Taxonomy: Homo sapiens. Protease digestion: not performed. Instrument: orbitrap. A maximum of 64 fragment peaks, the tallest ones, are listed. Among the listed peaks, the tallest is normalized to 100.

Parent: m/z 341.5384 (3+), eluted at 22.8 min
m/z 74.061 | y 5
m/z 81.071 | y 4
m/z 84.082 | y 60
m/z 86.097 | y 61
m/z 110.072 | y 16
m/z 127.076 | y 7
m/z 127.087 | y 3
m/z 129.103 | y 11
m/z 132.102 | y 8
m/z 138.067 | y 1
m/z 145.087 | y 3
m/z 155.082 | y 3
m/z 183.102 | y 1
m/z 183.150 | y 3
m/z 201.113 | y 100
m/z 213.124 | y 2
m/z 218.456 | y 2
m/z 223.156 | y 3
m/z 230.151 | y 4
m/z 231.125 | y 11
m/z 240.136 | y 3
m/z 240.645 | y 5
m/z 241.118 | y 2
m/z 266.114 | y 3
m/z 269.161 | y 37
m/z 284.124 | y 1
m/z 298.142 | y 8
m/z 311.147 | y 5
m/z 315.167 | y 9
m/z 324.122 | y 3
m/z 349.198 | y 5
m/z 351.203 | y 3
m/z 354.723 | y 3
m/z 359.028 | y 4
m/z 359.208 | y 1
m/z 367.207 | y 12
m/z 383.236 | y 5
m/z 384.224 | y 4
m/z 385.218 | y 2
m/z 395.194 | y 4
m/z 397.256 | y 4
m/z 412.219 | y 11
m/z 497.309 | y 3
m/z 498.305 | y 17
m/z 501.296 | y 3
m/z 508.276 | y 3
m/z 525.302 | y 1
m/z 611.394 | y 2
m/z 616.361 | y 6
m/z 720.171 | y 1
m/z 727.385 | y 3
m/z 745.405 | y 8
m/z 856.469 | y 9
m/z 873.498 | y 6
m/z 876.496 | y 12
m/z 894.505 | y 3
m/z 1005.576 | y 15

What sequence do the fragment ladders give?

Given a precursor m/z of 341.5384 and a charge of 3+, the neutral mass equals 1021.593 Da.

From a start of water plus a proton (19.018), the y ions read from the C-terminal end:
y1 132.102: +113.084 = L/I
y2 269.161: +137.059 = H
y3 397.256: +128.095 = K
y4 498.305: +101.049 = T
y5 611.394: +113.089 = L/I
y? 894.505: +283.111 = residues not identified by this step
From the final y ion to the whole peptide (MH+): 128.10 = K

b-ion ladder, read starting at the N-terminus, from a single proton (1.007):
b? 315.167: +314.160 = a gap, perhaps K + W
b? 412.219: +97.052 = P
b? 525.302: +113.083 = L/I

From b 315.167, y 894.505 and the neutral mass: 186.06 = a gap, perhaps W, or A + D, or E + G

Reading, N- to C-terminus: K[gap 186.06]PLTKHL (unresolved stretches are given as masses). Leu and Ile weigh the same, so both are written L.

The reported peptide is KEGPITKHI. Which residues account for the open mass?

- EG: calculated 186.064, observed 186.06
Its calculated mass is 1021.592 Da, and the precursor gives 1021.593.

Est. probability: 99%
Ions assigned: 132.102 = y1 | 269.161 = y2 | 397.256 = y3 | 498.305 = y4 | 611.394 = y5 | 354.723 = y6^2+ | 383.236 = y7^2+ | 894.505 = y8 | 315.167 = b3 | 412.219 = b4 | 525.302 = b5 | 876.496 = y8-H2O | 240.136 = b2-H2O | 241.118 = b2-NH3 | 298.142 = b3-NH3 | 395.194 = b4-NH3 | 508.276 = b5-NH3 | 873.498 = b8-H2O | 230.151 = a2 | 384.224 = a4 | 497.309 = a5 | 127.087 = int(GP-CO) | 155.082 = int(GP) | 266.114 = int(EGP-H2O) | 284.124 = int(EGP) | 349.198 = int(TKH-H2O) | 367.207 = int(TKH) | 74.061 = T immonium | 84.082 = K-NH3 immonium | 86.097 = L/I immonium | 110.072 = H immonium